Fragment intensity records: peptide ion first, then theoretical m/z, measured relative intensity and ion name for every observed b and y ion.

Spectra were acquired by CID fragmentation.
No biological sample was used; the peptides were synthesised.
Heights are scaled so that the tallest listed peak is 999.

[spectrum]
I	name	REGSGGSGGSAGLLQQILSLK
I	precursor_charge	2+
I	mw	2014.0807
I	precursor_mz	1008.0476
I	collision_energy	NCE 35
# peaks
(1868.982;333) [b20]
(1858.987;42) [y20]
(1755.898;187) [b19]
(1729.944;83) [y19]
(1672.923;62) [y18]
(1668.866;895) [b18]
(1585.891;104) [y17]
(1555.782;833) [b17]
(1528.869;146) [y16]
(1471.848;42) [y15]
(1442.698;479) [b16]
(1384.816;125) [y14]
(1327.794;583) [y13]
(1314.640;833) [b15]
(1270.773;208) [y12]
(1186.581;999) [b14]
(1183.741;104) [y11]
(1112.704;291) [y10]
(1073.497;770) [b13]
(1055.682;146) [y9]
(960.413;270) [b12]
(942.598;645) [y8]
(934.995;333) [b20++]
(929.997;250) [y20++]
(903.391;541) [b11]
(878.453;229) [b19++]
(865.476;83) [y19++]
(836.965;104) [y18++]
(834.937;312) [b18++]
(832.354;312) [b10]
(829.514;229) [y7]
(793.449;208) [y17++]
(778.395;541) [b17++]
(764.938;208) [y16++]
(745.322;333) [b9]
(736.428;104) [y15++]
(721.853;500) [b16++]
(701.456;250) [y6]
(692.912;146) [y14++]
(688.301;291) [b8]
(657.823;146) [b15++]
(635.890;104) [y12++]
(631.279;146) [b7]
(593.794;291) [b14++]
(592.374;62) [y11++]
(573.397;395) [y5]
(556.856;83) [y10++]
(544.247;42) [b6]
(537.252;104) [b13++]
(487.226;83) [b5]
(480.710;42) [b12++]
(460.313;291) [y4]
(430.204;104) [b4]
(416.681;42) [b10++]
(347.229;208) [y3]
(343.172;62) [b3]

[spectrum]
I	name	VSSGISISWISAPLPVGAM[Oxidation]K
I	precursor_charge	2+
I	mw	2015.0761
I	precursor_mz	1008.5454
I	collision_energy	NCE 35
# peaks
(1869.978;20) [b19]
(1722.943;30) [b18]
(1651.905;10) [b17]
(1594.884;150) [b16]
(1572.845;150) [y15]
(1495.816;10) [b15]
(1485.813;80) [y14]
(1398.763;210) [b14]
(1372.729;539) [y13]
(1285.679;240) [b13]
(1188.626;200) [b12]
(1117.589;100) [b11]
(1099.618;589) [y11]
(1030.557;90) [b10]
(986.534;999) [y10]
(959.011;20) [y19++]
(917.473;90) [b9]
(915.495;60) [y18++]
(899.502;679) [y9]
(871.979;50) [y17++]
(843.468;50) [y16++]
(828.465;939) [y8]
(786.926;40) [y15++]
(731.412;50) [y7]
(644.361;60) [b7]
(618.328;410) [y6]
(531.277;20) [b6]
(444.245;20) [b5]
(422.207;100) [y4]
(365.185;20) [y3]

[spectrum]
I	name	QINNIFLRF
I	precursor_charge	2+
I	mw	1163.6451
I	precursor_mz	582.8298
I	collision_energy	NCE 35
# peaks
(923.510;270) [y7]
(843.472;20) [b7]
(809.467;70) [y6]
(730.388;40) [b6]
(695.424;90) [y5]
(518.801;30) [y8++]
(500.290;629) [b8++]
(470.236;40) [b4]
(462.259;30) [y7++]
(435.271;999) [y3]
(322.187;539) [y2]
(291.674;20) [y4++]
(242.150;80) [b2]
(166.086;70) [y1]

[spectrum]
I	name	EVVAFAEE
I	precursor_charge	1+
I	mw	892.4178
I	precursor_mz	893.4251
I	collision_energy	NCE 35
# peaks
(764.383;40) [y7]
(746.372;999) [b7]
(665.314;160) [y6]
(617.329;500) [b6]
(566.246;180) [y5]
(546.292;240) [b5]
(495.209;150) [y4]
(399.224;40) [b4]
(348.140;80) [y3]
(277.103;20) [y2]

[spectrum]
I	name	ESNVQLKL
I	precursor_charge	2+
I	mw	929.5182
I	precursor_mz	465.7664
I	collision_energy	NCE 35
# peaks
(799.431;137) [b7]
(714.451;84) [y6]
(671.336;168) [b6]
(600.408;84) [y5]
(558.252;42) [b5]
(501.340;999) [y4]
(430.193;63) [b4]
(401.245;21) [y7++]
(400.219;242) [b7++]
(373.281;894) [y3]
(357.729;42) [y6++]
(331.125;11) [b3]
(260.197;599) [y2]
(217.082;21) [b2]
(132.102;32) [y1]

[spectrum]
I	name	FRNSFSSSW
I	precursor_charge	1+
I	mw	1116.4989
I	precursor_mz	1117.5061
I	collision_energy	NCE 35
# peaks
(970.438;120) [y8]
(913.416;999) [b8]
(826.384;440) [b7]
(814.337;70) [y7]
(739.352;160) [b6]
(700.294;40) [y6]
(652.320;160) [b5]
(613.262;40) [y5]
(505.252;170) [b4]
(466.193;30) [y4]
(418.220;160) [b3]
(379.161;20) [y3]

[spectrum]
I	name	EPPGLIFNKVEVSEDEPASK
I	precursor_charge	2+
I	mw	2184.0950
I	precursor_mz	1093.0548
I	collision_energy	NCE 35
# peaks
(1861.954;30) [y17]
(1783.875;30) [b16]
(1691.849;30) [y15]
(1654.832;61) [b15]
(1578.765;101) [y14]
(1539.805;10) [b14]
(1431.696;61) [y13]
(1410.763;20) [b13]
(1323.731;50) [b12]
(1317.653;40) [y12]
(1224.662;30) [b11]
(1189.558;111) [y11]
(1028.533;999) [y19++]
(1020.002;61) [b19++]
(980.007;282) [y18++]
(961.447;111) [y9]
(931.481;20) [y17++]
(868.456;10) [b8]
(862.379;202) [y8]
(846.428;30) [y15++]
(789.886;10) [y14++]
(775.347;30) [y7]
(770.406;10) [b14++]
(754.413;20) [b7]
(646.304;50) [y6]
(607.345;20) [b6]
(531.277;131) [y5]
(402.235;151) [y4]

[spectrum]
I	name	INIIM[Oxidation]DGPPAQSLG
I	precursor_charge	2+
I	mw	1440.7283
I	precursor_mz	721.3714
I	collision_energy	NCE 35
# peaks
(1253.620;115) [b12]
(1166.587;213) [b11]
(1101.525;246) [y11]
(1038.529;164) [b10]
(988.440;590) [y10]
(967.492;33) [b9]
(870.439;49) [b8]
(841.405;344) [y9]
(773.386;327) [b7]
(726.378;33) [y8]
(669.357;999) [y7]
(601.338;409) [b5]
(572.304;66) [y6]
(475.251;33) [y5]
(454.302;311) [b4]
(404.214;82) [y4]
(341.218;246) [b3]
(276.155;49) [y3]
(228.134;66) [b2]